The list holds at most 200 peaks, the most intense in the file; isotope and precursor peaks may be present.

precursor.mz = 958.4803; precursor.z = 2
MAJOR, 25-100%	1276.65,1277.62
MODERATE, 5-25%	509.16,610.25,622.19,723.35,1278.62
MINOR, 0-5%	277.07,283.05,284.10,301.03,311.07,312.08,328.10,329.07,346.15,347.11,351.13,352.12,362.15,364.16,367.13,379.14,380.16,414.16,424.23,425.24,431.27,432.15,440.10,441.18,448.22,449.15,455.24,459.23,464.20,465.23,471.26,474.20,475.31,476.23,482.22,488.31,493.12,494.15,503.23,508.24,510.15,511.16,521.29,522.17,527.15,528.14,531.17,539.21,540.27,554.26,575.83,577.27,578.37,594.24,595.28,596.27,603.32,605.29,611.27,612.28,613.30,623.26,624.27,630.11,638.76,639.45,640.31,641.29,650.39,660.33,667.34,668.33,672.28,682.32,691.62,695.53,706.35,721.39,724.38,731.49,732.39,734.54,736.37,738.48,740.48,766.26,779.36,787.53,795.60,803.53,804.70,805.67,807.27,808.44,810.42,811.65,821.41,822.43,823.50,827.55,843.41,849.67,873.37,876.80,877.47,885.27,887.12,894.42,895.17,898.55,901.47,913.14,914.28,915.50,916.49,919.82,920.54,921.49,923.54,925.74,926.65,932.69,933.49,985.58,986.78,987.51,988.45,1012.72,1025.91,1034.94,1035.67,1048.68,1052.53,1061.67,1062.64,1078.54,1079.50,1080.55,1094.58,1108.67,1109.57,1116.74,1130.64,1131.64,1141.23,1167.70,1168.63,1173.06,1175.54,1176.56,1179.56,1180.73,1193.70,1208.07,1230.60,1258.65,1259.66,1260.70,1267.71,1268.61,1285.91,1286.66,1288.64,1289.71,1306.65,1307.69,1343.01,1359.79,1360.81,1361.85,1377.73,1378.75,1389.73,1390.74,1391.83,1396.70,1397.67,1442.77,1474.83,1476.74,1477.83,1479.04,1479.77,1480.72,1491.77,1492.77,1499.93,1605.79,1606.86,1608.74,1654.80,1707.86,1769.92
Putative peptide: YFESIPTQQVLANYDK
Assignment confidence: firm
Alternative assignments: none
Modifications: none
Backbone bonds with an ion: 8 of 15
Precursor neutral mass: 1914.946 Da
Order taken from the database: Y1-F2, P6-Q9, N13-K16
Annotated peaks: 311.07 -> b(2), 440.10 -> b(3), 441.18 -> b(3) M+1, 509.16 -> b(4)-H2O, 510.15 -> b(4)-H2O M+1, 527.15 -> b(4), 528.14 -> b(4) M+1, 539.21 -> y(4), 540.27 -> y(4) M+1, 610.25 -> y(5), 611.27 -> y(5) M+1, 612.28 -> a(5), 622.19 -> b(5)-H2O, 638.76 -> y(11) 2+, 640.31 -> b(5), 641.29 -> b(5) M+1, 695.53 -> y(12) 2+, 723.35 -> y(6), 724.38 -> y(6) M+1, 822.43 -> y(7), 823.50 -> y(7) M+1, 1258.65 -> y(11)-H2O, 1259.66 -> y(11)-NH3, 1260.70 -> y(11)-NH3 M+1, 1276.65 -> y(11), 1277.62 -> y(11) M+1, 1389.73 -> y(12), 1390.74 -> y(12) M+1, 1476.74 -> y(13), 1477.83 -> y(13) M+1

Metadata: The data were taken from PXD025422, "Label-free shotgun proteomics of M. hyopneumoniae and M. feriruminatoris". The study's record names Mesomycoplasma hyopneumoniae 232 and Mycoplasma feriruminatoris. Sample details: strain: 232; material: cells; medium: Hayflick medium without glucose with 0.5% sodium pyruvate; time: 48 h growth. enzyme=trypsin. Instrument used: LTQ Orbitrap Velos. Fragmentation used: CID. Fragments were measured at unit resolution, so match them within 0.5 m/z.